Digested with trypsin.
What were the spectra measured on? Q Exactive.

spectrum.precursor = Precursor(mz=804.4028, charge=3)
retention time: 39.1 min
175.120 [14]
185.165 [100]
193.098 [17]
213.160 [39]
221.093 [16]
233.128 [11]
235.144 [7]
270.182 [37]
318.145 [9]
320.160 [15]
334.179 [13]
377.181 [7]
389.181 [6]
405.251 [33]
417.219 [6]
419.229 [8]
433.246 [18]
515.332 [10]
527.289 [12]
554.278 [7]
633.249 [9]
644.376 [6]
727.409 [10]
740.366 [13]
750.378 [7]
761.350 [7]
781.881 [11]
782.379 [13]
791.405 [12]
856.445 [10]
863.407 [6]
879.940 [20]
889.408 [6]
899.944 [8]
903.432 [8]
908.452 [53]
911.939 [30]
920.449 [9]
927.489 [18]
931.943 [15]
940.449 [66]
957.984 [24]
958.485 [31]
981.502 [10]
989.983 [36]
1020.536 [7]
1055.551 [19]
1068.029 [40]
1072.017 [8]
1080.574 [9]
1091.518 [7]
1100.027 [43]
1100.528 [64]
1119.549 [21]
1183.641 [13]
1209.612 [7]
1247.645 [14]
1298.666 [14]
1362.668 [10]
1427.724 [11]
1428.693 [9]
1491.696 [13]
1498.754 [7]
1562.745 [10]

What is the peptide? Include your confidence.
VIGYVGPYAEDKQAEM(ox)EQVLR (secure, 99%)

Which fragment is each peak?
175.120 (y(1)); 185.165 (a(2)); 193.098 (internal GY-CO); 213.160 (b(2)); 221.093 (internal GY); 270.182 (b(3)); 318.145 (internal GPY); 320.160 (internal GYV); 334.179 (internal IGY); 377.181 (internal GYVG); 389.181 (internal GPYA); 405.251 (a(4)); 433.246 (b(4)); 515.332 (y(4)); 644.376 (y(5)); 727.409 (y(6)-CH4SO); 781.881 (y(13)^2); 782.379 (y(13)^2+i); 791.405 (y(6)); 863.407 (y(14)^2); 879.940 (y(15)-CH4SO^2); 903.432 (y(7)-NH3); 908.452 (y(16)-CH4SO^2); 911.939 (y(15)^2); 920.449 (y(7)); 927.489 (y(8)-CH4SO); 931.943 (y(16)-NH3^2); 940.449 (y(16)^2); 957.984 (y(17)-CH4SO^2); 958.485 (y(17)-CH4SO^2+i); 989.983 (y(17)^2); 1055.551 (y(9)-CH4SO); 1068.029 (y(19)-CH4SO^2); 1091.518 (y(19)-NH3^2); 1100.027 (y(19)^2); 1100.528 (y(19)^2+i); 1119.549 (y(9)); 1183.641 (y(10)-CH4SO); 1247.645 (y(10)); 1298.666 (y(11)-CH4SO); 1362.668 (y(11)); 1427.724 (y(12)-CH4SO); 1498.754 (y(13)-CH4SO); 1562.745 (y(13))

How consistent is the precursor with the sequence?
We calculate m/z 804.4019, so the error is +1.1 ppm.

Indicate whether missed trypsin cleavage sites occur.
Missed cleavage count: 1; located after K12.

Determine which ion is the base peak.
Ion: a(2). m/z: 185.165. Corresponds to the first 2 residues (VI), charge 1+, minus CO.